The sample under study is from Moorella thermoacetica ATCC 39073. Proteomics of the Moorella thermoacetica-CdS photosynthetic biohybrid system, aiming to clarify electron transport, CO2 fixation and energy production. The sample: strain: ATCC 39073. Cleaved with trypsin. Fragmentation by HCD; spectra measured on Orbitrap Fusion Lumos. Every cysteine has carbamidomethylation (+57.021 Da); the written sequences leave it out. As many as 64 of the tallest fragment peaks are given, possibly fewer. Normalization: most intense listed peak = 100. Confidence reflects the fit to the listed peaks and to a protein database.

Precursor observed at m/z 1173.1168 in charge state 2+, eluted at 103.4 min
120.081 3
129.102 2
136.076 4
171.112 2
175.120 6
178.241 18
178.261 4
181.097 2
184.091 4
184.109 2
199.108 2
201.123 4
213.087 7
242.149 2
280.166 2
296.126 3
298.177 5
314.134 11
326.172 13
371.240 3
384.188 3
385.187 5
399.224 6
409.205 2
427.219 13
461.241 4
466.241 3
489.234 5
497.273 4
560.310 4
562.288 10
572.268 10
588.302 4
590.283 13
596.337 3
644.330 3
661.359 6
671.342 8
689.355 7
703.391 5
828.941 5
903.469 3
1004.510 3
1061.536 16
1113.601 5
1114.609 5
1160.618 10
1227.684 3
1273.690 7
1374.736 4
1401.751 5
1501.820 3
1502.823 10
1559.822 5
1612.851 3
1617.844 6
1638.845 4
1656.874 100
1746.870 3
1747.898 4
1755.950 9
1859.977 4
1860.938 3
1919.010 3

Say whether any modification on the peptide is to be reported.
No, there is none to report.

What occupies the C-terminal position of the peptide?
Residue: arginine (R).

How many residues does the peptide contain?
22 amino acid residues.

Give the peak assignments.
m/z 175.120: y1
m/z 703.391: y6
m/z 903.469: y8
m/z 1004.510: y9
m/z 1061.536: y10
m/z 1160.618: y11
m/z 1273.690: y12
m/z 1401.751: y13
m/z 1502.823: y14
m/z 1559.822: y15
m/z 1656.874: y16
m/z 828.941: y16++
m/z 1755.950: y17
m/z 1919.010: y18
m/z 199.108: b2
m/z 314.134: b3
m/z 427.219: b4
m/z 590.283: b5
m/z 689.355: b6
m/z 1638.845: y16-H2O
m/z 1113.601: y21-H2O++
m/z 181.097: b2-H2O
m/z 296.126: b3-H2O
m/z 409.205: b4-H2O
m/z 572.268: b5-H2O
m/z 671.342: b6-H2O
m/z 171.112: a2
m/z 399.224: a4
m/z 562.288: a5
m/z 661.359: a6
m/z 213.087: int(PD)
m/z 242.149: int(QL)
m/z 326.172: int(PDL)
m/z 384.188: int(PGTQ)
m/z 489.234: int(PDLY)
m/z 497.273: int(PGTQL)
m/z 588.302: int(PDLYV)
m/z 596.337: int(PGTQLV)
m/z 136.076: imm. Y

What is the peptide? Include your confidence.
TPDLYVPGTQLVGTAEMGQLVR
Confidence in the match: high